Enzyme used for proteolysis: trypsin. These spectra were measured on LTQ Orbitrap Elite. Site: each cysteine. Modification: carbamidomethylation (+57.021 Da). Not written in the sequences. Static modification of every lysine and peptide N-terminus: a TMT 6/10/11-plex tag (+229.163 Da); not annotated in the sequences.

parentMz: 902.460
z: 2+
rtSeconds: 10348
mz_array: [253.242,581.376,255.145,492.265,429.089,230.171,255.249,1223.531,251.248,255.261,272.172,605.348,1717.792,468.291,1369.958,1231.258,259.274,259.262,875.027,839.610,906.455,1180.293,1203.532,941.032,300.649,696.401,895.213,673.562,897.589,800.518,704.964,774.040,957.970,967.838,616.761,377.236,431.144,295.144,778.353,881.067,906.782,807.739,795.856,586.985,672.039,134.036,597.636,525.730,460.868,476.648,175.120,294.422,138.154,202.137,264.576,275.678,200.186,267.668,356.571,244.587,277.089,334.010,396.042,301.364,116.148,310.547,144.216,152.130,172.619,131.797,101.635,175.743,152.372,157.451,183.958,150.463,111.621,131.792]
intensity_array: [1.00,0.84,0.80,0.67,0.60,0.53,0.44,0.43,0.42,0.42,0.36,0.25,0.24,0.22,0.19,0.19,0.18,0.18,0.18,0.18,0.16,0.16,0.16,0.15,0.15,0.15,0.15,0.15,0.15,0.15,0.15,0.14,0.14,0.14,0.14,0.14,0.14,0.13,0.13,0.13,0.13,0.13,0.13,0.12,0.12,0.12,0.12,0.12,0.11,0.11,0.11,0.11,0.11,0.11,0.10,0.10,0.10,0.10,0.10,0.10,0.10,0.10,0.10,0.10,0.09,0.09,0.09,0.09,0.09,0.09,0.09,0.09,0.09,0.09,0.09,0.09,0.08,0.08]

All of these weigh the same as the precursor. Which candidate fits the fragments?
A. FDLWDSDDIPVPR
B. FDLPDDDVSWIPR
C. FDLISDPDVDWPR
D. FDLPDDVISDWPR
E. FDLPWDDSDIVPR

The answer is A. The b and y ions that match come to 10 for A, 5 for B, 5 for C, 5 for D and 5 for E.

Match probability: 99%
Peaks accounted for: 175.120 y1; 230.171 whole tag; 255.145 y2-NH3; 272.172 y2; 377.236 b1; 468.291 y4; 492.265 b2; 581.376 y5; 605.348 b3; 696.401 y6; 906.455 b5; 1223.531 b8